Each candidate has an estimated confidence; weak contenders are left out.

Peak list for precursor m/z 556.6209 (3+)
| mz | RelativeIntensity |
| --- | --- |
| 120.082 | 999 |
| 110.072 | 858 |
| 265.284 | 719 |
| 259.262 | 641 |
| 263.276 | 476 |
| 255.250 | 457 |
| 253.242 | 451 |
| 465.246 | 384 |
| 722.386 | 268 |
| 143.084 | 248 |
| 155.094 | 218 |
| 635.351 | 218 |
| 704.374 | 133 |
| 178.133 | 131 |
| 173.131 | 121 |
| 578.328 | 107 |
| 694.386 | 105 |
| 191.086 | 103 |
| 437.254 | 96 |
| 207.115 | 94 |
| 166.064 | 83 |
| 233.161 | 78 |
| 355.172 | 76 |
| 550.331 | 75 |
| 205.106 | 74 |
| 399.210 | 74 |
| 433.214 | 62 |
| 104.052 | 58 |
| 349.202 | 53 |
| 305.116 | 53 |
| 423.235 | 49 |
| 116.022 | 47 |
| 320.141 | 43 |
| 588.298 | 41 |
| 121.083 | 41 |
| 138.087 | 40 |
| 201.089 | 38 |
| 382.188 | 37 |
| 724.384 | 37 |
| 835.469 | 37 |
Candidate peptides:
1. (+304.21)-C(+57.02)LGSLFSMLHQA: 98%
Mods: a TMTpro tag on the N-terminus and carbamidomethylation on C1; Molecular formula: C67[13C]7H119N17[15N]2O20S2; Calculated mass: 1666.8496 Da; Error: -5.2 ppm; Intensity explained: 44%; Specificity: one end was not made by the enzyme; Order not shown by the fragments: F6-L9, H10-A12
Annotation:
ion	m/z
Imm-M	104.05
Imm-H	110.07
Imm-F	120.08
y2-NH3	201.09
y3	355.17
int(MLH)	382.19
a1	437.25
b1	465.25
a2	550.33
b2	578.33
b3	635.35
a4	694.39
b4-H2O	704.37
b4	722.39
b5	835.47

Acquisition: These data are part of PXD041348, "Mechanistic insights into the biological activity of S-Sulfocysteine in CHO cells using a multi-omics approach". Species sampled: Cricetulus griseus. The sample: run type: fraction series; strain: CHO-K1 GS; material: cells; extract: tryptic peptides, high pH reversed-phase fraction; fraction: fraction 4. The proteins were cleaved with trypsin. The mass spectrometer used for acquisition was timsTOF Pro.